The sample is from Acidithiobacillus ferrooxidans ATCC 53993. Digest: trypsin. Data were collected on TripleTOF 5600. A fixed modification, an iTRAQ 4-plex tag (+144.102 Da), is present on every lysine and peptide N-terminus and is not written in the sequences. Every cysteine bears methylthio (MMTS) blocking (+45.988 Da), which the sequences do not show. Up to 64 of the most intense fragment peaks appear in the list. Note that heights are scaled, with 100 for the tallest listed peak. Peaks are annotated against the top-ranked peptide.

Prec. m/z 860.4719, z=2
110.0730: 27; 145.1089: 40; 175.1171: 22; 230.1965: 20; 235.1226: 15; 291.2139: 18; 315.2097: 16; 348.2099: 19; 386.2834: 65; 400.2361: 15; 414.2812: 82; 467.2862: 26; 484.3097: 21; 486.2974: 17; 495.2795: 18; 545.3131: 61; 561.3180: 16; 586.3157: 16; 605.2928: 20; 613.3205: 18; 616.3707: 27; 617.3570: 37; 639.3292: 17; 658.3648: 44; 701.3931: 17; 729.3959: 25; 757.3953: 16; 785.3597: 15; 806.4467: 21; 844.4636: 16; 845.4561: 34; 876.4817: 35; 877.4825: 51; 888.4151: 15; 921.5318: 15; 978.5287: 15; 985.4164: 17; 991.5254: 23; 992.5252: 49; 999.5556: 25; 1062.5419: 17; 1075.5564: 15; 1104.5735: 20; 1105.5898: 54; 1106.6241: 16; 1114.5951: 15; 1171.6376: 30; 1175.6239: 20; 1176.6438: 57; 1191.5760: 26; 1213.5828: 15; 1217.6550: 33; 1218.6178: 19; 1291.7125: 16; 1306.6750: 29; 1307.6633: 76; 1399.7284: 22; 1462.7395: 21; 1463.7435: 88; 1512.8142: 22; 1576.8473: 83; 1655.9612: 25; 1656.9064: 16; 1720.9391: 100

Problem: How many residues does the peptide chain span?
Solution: 15 residues in total.

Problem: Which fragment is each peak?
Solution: y_1 (175.12) | y_4 (484.31) | y_8 (876.48) | y_9 (991.53) | y_10 (1104.57) | y_11 (1175.62) | y_12 (1306.68) | y_14 (1462.74) | b_2 (315.21) | b_3 (414.28) | b_4 (545.31) | b_5 (616.37) | b_7 (844.46) | y_4-NH3 (467.29) | y_6-NH3 (701.39) | b_11-H2O (1218.62) | a_1 (230.20) | a_3 (386.28) | tag ion (145.11)

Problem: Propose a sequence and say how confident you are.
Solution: {"IGVMALDASFSPVLR": "near certain, 99%"}

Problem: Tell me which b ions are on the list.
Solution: b2, b3, b4, b5 and b7.